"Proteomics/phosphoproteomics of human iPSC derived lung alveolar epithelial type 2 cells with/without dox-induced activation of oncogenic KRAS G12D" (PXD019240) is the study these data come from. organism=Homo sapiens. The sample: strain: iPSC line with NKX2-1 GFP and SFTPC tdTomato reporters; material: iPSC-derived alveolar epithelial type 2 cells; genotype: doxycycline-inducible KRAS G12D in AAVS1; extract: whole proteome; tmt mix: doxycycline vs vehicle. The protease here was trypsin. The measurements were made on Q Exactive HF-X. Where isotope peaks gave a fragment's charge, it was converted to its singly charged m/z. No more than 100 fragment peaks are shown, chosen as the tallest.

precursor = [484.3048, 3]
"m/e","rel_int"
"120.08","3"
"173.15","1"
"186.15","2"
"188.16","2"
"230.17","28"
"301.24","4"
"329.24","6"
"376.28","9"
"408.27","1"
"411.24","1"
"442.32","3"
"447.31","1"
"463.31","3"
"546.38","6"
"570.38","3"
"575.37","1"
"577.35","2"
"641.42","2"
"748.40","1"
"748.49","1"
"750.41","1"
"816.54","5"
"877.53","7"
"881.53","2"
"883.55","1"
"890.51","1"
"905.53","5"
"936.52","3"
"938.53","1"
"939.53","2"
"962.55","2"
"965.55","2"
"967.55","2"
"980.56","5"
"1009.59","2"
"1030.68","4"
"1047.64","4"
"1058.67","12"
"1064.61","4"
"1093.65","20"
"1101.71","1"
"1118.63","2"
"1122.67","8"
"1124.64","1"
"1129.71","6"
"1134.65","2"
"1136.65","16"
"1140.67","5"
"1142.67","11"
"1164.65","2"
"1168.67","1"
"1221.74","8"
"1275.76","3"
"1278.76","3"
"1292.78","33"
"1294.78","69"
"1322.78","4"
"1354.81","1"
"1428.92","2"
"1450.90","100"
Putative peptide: (tmt)-VLQALEGLK(tmt) plus a sodium ion in place of a proton (+21.982 Da), site not determined
Match confidence: tentative
Runners-up: none
Ion assignments: [(230.17, "cleaved tag"), (301.24, "a1"), (329.24, "b1"), (376.28, "y1"), (442.32, "b2"), (546.38, "y3"), (570.38, "b3"), (641.42, "b4"), (877.53, "a6"), (881.53, "y6"), (905.53, "b6"), (962.55, "b7"), (1009.59, "y7"), (1122.67, "y8"), (1450.90, "parent")]